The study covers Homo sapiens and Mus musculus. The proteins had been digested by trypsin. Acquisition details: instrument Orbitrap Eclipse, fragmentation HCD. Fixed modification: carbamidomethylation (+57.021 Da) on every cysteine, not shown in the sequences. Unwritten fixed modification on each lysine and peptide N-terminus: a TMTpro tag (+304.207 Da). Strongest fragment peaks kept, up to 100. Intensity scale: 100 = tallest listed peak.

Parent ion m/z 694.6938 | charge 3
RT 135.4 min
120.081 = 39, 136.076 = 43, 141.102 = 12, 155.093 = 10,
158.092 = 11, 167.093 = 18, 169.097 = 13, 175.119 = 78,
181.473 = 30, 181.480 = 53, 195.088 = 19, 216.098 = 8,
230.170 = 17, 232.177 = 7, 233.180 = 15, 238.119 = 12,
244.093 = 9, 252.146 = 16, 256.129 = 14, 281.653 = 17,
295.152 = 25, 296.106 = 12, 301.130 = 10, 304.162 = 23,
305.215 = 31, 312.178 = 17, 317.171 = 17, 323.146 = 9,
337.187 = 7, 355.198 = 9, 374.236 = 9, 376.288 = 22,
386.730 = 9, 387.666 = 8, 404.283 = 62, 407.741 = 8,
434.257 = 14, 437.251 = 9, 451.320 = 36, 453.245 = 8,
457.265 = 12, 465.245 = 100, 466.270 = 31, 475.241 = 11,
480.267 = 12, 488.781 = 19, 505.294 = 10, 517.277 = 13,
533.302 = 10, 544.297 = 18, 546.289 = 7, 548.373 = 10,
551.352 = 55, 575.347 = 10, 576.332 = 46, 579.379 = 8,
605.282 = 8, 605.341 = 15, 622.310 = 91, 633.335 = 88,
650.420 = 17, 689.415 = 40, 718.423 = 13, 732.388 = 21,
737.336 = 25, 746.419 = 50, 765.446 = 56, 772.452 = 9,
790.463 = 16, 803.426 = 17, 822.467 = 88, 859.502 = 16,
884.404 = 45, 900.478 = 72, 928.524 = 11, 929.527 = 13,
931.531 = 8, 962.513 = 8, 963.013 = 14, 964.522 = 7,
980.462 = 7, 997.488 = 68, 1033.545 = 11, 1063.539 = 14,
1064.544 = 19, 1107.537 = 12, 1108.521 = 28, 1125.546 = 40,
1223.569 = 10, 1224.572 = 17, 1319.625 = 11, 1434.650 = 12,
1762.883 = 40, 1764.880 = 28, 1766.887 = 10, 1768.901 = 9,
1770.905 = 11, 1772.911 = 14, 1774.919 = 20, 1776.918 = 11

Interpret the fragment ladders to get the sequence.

With a charge of 3+, the precursor at m/z 694.6938 amounts to 2081.060 Da as a neutral molecule.

y series, read from the C-terminus, starting from water plus a proton (19.018):
y1 175.119: +156.101 = R
y2 304.162: +129.043 = E
y4 546.289: +242.127 = possibly E + L/I
y(n) 732.388: +186.099 = possibly W, or S + V
y(n) 803.426: +71.038 = A
y(n) 900.478: +97.052 = P
y(n) 1063.539: +163.061 = Y
y(n) 1223.569: +160.030 = C(+57.02)
Step from the last y ion to MH+: 858.50 = a gap (residues unknown)

The b-ion series, read from the N-terminus, with a start of 1.007 (one proton):
b1 465.245: +464.238 = C(+57.02) with the terminal +304.21
b3 633.335: +168.090 = possibly A + P
b4 746.419: +113.084 = L/I
b5 859.502: +113.083 = L/I

So far the sequence reads C<gap 168.090>LLCYPA<gap 186.099><gap 242.127>ER, with masses in place of the unread parts. L stands for leucine or isoleucine, which have the same mass.

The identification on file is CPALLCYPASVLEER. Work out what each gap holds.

PA weighs 168.090, for the gap of 168.090.
SV weighs 186.100, for the gap of 186.099.
LE weighs 242.127, for the gap of 242.127.
Total: 2081.061 Da calculated, 2081.060 Da from the precursor.

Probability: 0.99
Assignments:
  175.119 y1
  304.162 y2
  546.289 y4
  732.388 y6
  803.426 y7
  900.478 y8
  1063.539 y9
  1223.569 y10
  465.245 b1
  633.335 b3
  746.419 b4
  859.502 b5
  158.092 y1-17
  1319.625 y11-17
  437.251 a1
  605.341 a3
  718.423 a4
  238.119 PAS-18 internal
  256.129 PAS internal
  355.198 PASV internal
  136.076 immonium Y
  305.215 intact tag